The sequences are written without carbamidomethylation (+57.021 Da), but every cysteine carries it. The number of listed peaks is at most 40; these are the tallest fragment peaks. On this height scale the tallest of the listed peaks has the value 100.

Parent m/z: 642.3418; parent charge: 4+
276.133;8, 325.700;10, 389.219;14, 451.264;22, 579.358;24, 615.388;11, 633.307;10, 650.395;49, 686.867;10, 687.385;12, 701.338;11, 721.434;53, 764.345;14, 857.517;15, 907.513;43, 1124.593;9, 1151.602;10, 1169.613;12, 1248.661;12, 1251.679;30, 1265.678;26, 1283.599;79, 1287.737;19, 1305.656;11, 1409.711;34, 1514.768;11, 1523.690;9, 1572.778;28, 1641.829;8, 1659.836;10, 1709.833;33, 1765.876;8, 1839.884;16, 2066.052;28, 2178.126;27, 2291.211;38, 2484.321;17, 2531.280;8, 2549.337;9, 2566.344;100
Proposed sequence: M[+15.9949]KLIILEHYSQASEWAAKYIR (firm, 99%)
Backbone bonds with an ion: 12 of 20
From protein: Glucosamine-6-phosphate deaminase 1 (Gnpda1, O88958)
Observed mass: 2565.338 Da
Stretches of unproven order: M1-K2, L6-E7, S10-Q11, A12-E14, Y19-R21
Marked peaks:
276.133: b2
325.700: y5++
389.219: b3
451.264: y3
579.358: y4
615.388: b5
650.395: y5
686.867: b11++
721.434: y6
857.517: b7
907.513: y7
1305.656: y11-NH3
1409.711: y12
1572.778: y13
1641.829: b14-H2O
1659.836: b14
1709.833: y14
2178.126: y18
2291.211: y19
2566.344: precursor

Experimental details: The sample was taken from Mus musculus. Experimental condition: treatment: proximity-dependent biotinylation of Lima1 interactors; extract: anti-biotin antibody enrichment of biotinylated peptides. Proteins were cut into peptides with trypsin. MS instrument: timsTOF Pro. Fragment m/z values are singly charged equivalents where a charge could be assigned, and as recorded otherwise.